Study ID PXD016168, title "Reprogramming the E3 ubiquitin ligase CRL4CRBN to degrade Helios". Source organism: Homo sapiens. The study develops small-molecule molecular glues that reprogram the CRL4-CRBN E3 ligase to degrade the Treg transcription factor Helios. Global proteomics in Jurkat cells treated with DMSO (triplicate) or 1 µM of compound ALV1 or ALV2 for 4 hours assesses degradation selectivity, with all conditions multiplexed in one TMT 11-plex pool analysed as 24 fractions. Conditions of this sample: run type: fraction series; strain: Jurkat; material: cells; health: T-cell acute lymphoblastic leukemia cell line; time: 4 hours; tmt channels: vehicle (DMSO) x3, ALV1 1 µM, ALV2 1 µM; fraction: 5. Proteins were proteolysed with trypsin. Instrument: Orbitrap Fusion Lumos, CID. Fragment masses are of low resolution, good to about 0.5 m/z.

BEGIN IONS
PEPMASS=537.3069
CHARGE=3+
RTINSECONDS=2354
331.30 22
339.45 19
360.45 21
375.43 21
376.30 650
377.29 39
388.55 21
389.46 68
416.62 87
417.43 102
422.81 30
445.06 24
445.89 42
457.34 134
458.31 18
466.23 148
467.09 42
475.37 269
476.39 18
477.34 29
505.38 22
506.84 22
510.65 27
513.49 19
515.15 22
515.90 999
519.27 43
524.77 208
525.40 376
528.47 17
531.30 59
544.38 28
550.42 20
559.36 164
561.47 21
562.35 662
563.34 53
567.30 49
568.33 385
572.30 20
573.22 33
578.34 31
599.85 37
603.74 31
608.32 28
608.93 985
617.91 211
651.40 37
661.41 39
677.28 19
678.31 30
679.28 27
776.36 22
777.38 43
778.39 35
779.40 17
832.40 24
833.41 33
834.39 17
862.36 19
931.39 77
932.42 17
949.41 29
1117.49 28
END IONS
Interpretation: [TMT6plex]-DVETTSSVSVK[TMT6plex]
Confidence in the match: 99%
Share of listed intensity explained: 75%
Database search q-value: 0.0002
Protein match: BRCA1-A complex subunit RAP80 (UIMC1, Q96RL1)
Protein's organism: Homo sapiens
Stretches of unproven order: D1-E3, T4-S6
Assigned peaks:
376.30: y1
377.29: y1 isotope
457.34: y2-H2O
458.31: y2-H2O isotope
466.23: b7-H2O^2+
475.37: y2
476.39: y2 isotope
515.90: b8-H2O^2+
519.27: y8^2+
524.77: b8^2+
544.38: y3-H2O
559.36: b9-H2O^2+
562.35: y3
563.34: y3 isotope
568.33: b9^2+
573.22: b3
608.93: b10-H2O^2+
617.91: b10^2+
661.41: y4
862.36: b6
949.41: b7